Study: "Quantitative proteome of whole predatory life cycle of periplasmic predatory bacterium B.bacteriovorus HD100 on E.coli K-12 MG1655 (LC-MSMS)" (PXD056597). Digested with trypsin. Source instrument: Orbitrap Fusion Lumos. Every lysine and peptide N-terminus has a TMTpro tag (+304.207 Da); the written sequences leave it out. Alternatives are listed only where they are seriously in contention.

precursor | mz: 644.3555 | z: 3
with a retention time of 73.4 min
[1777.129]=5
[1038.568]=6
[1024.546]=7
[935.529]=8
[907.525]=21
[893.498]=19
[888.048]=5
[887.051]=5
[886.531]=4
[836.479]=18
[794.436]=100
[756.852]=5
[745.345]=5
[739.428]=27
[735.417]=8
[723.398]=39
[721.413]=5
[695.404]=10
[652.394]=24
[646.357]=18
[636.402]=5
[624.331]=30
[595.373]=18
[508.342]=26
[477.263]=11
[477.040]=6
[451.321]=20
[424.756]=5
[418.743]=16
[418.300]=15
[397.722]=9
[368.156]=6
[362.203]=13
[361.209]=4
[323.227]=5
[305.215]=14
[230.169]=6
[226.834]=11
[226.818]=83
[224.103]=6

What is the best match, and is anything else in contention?
GDFVAIMGPSGSGK, 99%

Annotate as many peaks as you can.
305.22 whole tag, 361.21 y(5)-H2O++, 418.74 y(6)++, 451.32 y(1), 477.26 b(2), 508.34 y(2), 595.37 y(3), 624.33 b(3), 652.39 y(4), 695.40 a(4), 721.41 y(5)-H2O, 723.40 b(4), 739.43 y(5), 794.44 b(5), 836.48 y(6), 893.50 y(7), 907.53 b(6), 1024.55 y(8), 1038.57 b(7)

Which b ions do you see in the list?
b2, b3, b4, b5, b6 and b7.

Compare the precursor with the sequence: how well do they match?
-1.7 ppm, based on a calculated m/z of 644.3566.